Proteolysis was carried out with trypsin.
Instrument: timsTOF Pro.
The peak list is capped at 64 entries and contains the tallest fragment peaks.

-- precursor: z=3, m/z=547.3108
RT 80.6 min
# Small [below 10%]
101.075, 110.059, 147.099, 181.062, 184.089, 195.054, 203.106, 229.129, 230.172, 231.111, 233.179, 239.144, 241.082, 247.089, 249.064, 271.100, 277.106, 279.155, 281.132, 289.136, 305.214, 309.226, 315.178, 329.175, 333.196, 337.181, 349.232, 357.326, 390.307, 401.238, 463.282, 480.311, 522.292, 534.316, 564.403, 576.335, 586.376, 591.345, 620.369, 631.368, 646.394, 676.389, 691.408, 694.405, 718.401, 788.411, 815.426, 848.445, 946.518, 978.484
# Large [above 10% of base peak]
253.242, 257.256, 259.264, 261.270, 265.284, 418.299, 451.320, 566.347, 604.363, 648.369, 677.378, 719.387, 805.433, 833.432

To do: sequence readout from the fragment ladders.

The precursor m/z of 547.3108 at charge 3+ translates to a neutral mass of 1638.911 Da.

y ions in order from the C-terminus, measured from water plus a proton (19.018):
y1 451.320: +432.302 = K(+304.21)
y2 566.347: +115.027 = D
y3 694.405: +128.058 = Q
Final y -> MH+: 945.51 = a gap of unknown composition

The b series is read from the N-terminus and starts from a proton (1.007):
b1 418.299: +417.292 = L/I with the terminal +304.21
b ion 604.363: +186.064 = a gap, perhaps W, or A + D, or E + G
b ion 719.387: +115.024 = D
b ion 833.432: +114.045 = N
b ion 946.518: +113.086 = L/I
Subtracting water and the last b ion from MH+: 675.39 = a gap of unknown composition

Combined: (tmtpro)-L[186.064]DNLQDK(tmtpro). These steps give only the mass of each gap. Leu and Ile weigh the same, so both are written L.

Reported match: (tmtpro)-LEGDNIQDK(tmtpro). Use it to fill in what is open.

EG weighs 186.064, for the gap of 186.064.
Total: 1638.907 Da calculated, 1638.911 Da from the precursor.

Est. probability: 0.99
Assigned peaks:
451.320 y1
566.347 y2
694.405 y3
418.299 b1
604.363 b3
719.387 b4
833.432 b5
946.518 b6
676.389 y3-H2O
677.378 y3-NH3
815.426 b5-H2O
390.307 a1
805.433 a5
305.214 whole tag